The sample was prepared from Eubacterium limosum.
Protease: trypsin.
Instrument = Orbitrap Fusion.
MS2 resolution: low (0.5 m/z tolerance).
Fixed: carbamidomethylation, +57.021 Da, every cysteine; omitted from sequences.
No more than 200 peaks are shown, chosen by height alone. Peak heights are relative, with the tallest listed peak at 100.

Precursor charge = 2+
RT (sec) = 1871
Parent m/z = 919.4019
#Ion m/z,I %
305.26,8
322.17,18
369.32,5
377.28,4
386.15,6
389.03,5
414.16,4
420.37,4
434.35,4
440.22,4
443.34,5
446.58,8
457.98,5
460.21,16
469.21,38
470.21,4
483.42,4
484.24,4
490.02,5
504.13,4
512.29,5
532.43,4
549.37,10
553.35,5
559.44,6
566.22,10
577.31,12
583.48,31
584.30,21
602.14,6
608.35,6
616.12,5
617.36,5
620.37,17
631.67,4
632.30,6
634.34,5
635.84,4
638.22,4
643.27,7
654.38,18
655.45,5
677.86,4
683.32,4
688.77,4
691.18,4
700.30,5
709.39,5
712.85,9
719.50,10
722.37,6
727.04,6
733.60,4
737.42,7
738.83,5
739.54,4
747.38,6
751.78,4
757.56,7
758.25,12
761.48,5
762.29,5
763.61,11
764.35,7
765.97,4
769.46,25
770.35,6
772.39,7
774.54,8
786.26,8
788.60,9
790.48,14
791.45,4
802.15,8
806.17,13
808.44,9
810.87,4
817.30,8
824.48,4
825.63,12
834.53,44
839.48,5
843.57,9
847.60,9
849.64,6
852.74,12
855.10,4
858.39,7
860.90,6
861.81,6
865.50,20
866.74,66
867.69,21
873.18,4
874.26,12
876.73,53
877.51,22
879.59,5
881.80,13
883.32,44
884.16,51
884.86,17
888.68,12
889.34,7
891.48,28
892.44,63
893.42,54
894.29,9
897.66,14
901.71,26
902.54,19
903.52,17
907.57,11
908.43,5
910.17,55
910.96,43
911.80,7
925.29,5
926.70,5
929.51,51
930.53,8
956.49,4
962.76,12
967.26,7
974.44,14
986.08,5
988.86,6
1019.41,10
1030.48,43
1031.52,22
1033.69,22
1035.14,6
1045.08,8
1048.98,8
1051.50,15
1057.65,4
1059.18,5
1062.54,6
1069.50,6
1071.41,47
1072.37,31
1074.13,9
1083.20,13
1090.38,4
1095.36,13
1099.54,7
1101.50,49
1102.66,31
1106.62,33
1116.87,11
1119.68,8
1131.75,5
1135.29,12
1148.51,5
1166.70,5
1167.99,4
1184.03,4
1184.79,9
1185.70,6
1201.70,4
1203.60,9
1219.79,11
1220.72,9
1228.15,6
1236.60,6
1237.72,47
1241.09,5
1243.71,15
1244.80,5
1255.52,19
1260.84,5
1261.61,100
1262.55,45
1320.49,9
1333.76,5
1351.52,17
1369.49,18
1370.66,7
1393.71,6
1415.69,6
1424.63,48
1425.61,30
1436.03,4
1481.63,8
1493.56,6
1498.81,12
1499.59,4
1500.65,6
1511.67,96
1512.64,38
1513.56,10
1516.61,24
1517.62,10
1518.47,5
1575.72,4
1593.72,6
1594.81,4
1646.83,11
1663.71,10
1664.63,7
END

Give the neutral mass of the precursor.
1836.789 Da; that is (m/z − 1.00728) times 2.

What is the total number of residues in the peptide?
16 amino acid residues.

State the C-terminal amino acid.
Arginine, symbol R.

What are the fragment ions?
322.17 is y2, 469.21 is y3, 583.48 is y4, 654.38 is y5, 769.46 is y6, 929.51 is y7, 1030.48 is y8, 1101.50 is y9, 1261.61 is y10, 1424.63 is y11, 712.85 is y11 2+, 1511.67 is y12, 806.17 is y13 2+, 834.53 is y14 2+, 577.31 is b6, 737.42 is b7, 808.44 is b8, 1069.50 is b10, 1255.52 is b12, 1369.49 is b13, 1516.61 is b14, 1663.71 is b15, 305.26 is y2-NH3, 1593.72 is y13-NH3, 559.44 is b6-H2O, 790.48 is b8-H2O, 891.48 is b9-H2O, 1051.50 is b10-H2O, 1351.52 is b13-H2O, 549.37 is a6, 709.39 is a7, 910.17 is precursor-H2O 2+, 470.21 is y3 M+1, 655.45 is y5 M+1, 770.35 is y6 M+1, 791.45 is b8-H2O M+1, 930.53 is y7 M+1, 1031.52 is y8 M+1, 1102.66 is y9 M+1, 1262.55 is y10 M+1, 1370.66 is b13 M+1, 1425.61 is y11 M+1, 1512.64 is y12 M+1, 1517.62 is b14 M+1, 1594.81 is y13-NH3 M+1, 1664.63 is b15 M+1

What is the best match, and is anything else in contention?
GLGVSYCATCDANFFR, probability 0.99

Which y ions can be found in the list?
y2, y3, y4, y5, y6, y7, y8, y9, y10, y11, y12, y13 and y14.

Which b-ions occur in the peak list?
b6, b7, b8, b10, b12, b13, b14 and b15.

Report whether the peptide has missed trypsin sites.
There are none.

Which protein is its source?
Thioredoxin reductase (trxB_3, A0A6N3BGQ9), residues 126 to 141 (other genes whose proteins hold it: 1).